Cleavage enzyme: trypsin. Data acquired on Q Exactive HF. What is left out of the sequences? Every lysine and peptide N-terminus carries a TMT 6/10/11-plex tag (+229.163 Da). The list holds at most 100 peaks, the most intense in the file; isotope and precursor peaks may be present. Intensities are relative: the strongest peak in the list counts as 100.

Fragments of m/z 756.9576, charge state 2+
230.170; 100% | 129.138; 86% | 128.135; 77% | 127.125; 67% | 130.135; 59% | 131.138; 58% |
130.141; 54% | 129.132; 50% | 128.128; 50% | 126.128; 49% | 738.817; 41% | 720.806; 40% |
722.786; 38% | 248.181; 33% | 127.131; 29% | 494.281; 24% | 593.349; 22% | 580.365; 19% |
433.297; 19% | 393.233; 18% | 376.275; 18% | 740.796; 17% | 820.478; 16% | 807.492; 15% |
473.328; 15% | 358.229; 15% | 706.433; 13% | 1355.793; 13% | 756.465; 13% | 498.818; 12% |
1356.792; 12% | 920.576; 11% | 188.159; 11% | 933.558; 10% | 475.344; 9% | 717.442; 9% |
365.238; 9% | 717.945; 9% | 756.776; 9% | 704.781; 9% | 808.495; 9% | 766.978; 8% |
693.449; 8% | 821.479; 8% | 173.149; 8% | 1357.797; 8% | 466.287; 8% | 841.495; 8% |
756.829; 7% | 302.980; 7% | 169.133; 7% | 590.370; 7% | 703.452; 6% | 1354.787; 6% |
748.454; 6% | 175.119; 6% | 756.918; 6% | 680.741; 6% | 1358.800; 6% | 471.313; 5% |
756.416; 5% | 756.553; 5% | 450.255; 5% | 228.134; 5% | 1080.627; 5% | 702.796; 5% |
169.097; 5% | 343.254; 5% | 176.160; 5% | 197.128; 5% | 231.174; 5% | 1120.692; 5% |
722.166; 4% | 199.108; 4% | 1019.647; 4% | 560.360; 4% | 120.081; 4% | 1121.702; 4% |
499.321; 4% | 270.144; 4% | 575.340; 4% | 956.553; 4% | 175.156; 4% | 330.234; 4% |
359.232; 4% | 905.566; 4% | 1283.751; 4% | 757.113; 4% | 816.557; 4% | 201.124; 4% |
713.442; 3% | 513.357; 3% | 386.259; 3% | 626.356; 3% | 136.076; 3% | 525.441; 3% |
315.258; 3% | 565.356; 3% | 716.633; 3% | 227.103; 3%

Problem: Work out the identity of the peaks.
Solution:
376.275  y1 +K
433.297  y2 +G
580.365  y3 +F
693.449  y4 +L
807.492  y5 +N
920.576  y6 +I
1019.647  y7 +V
1120.692  y8 +T
393.233  b1 +Y
494.281  b2 +T
593.349  b3 +V
706.433  b4 +I
820.478  b5 +N
933.558  b6 +L
1080.627  b7 +F
575.340  b3-H2O
365.238  a1
466.287  a2
565.356  a3
905.566  a6
748.454  prec-NH3^2
120.081  imm(F)
136.076  imm(Y)
230.170  tag ion
126.128  tag reporter
127.125  tag reporter
127.131  tag reporter
128.128  tag reporter
128.135  tag reporter
129.132  tag reporter
129.138  tag reporter
130.135  tag reporter
130.141  tag reporter
131.138  tag reporter
231.174  tag ion+i
808.495  y5+i
821.479  b5+i
1121.702  y8+i

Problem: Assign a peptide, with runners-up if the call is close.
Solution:
* YTVINLFGK	near certain

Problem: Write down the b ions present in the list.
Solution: b1, b2, b3, b4, b5, b6 and b7.

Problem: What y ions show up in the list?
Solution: y1, y2, y3, y4, y5, y6, y7 and y8.

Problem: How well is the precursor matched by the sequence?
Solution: The calculated m/z is 756.9631, so the error is -7.3 ppm.